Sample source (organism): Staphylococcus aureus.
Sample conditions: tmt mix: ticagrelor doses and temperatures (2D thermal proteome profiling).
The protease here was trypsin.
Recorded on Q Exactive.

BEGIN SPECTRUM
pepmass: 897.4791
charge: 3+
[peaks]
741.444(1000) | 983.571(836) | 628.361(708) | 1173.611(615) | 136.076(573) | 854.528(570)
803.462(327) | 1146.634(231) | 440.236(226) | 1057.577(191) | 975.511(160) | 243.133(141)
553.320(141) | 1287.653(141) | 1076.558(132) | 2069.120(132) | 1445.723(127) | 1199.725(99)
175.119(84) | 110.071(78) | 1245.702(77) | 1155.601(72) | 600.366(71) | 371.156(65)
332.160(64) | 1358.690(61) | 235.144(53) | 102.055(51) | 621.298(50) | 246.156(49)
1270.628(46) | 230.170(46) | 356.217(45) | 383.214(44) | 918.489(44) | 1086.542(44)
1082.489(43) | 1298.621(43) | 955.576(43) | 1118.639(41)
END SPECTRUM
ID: (+229.16)-GQNVLLEYVSANPTGDLHIGHAR, 0.99
Modified residues: a TMT 6/10/11-plex tag on the N-terminus
Formula: C115[13C]4H189N34[15N]O36
Calculated mass: 2689.4139 Da
Error: +0.6 ppm
Matched intensity: 91%
Cleavages seen: 18 of 22
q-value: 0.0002
From protein: Arginine--tRNA ligase (argS, Q932F6)
Species: Staphylococcus aureus
Labelled peaks: 102.055 = immonium E, 110.071 = immonium H, 136.076 = immonium Y, 175.119 = y_1, 230.170 = tag ion, 243.133 = internal-LE, 246.156 = y_2, 356.217 = internal-LLE, 371.156 = internal-PTGD, 383.214 = y_3, 440.236 = y_4, 553.320 = y_5, 600.366 = a_4, 621.298 = internal-PTGDLH, 628.361 = b_4, 741.444 = b_5, 803.462 = y_7, 854.528 = b_6, 918.489 = y_8, 955.576 = a_7, 975.511 = y_9, 983.571 = b_7, 1076.558 = y_10, 1118.639 = a_8, 1146.634 = b_8, 1155.601 = y_11-H2O, 1173.611 = y_11, 1245.702 = b_9, 1270.628 = y_12-NH3, 1287.653 = y_12, 1358.690 = y_13, 1445.723 = y_14